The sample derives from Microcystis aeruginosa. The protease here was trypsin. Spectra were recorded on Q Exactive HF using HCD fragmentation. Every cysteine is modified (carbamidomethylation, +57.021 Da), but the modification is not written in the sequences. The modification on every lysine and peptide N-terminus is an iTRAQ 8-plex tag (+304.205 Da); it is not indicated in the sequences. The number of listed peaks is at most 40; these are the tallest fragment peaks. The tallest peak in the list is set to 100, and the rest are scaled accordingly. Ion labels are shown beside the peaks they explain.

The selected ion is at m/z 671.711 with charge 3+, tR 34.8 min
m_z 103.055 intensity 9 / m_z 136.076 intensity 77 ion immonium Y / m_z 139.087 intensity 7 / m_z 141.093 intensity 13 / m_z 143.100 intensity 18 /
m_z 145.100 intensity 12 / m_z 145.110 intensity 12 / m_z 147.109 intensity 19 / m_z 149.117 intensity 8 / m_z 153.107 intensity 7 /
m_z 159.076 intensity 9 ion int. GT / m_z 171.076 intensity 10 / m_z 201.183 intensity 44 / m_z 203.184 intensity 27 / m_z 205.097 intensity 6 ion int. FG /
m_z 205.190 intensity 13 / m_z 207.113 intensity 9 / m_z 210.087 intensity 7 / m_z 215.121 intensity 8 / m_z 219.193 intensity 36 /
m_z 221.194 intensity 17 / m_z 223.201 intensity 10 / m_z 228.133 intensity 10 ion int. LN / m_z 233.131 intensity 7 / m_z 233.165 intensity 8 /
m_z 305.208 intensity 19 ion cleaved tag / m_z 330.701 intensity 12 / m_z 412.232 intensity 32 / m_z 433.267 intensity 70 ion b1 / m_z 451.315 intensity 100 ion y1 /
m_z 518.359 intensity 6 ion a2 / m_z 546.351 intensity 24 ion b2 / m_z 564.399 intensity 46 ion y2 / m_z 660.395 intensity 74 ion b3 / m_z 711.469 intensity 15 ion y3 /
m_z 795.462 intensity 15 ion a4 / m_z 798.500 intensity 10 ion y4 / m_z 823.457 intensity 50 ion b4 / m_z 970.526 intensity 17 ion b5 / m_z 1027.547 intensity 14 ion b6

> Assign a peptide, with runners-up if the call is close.
QLNYFGTSSFIK 0.99

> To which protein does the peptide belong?
Acetolactate synthase (ilvB, B0JPB2), residues 472 to 483.

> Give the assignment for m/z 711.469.
The peak at m/z 711.469 is y3: the last 3 residues (FIK), charge 1+.

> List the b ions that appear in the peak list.
b1, b2, b3, b4, b5 and b6.

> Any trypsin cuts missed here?
Zero.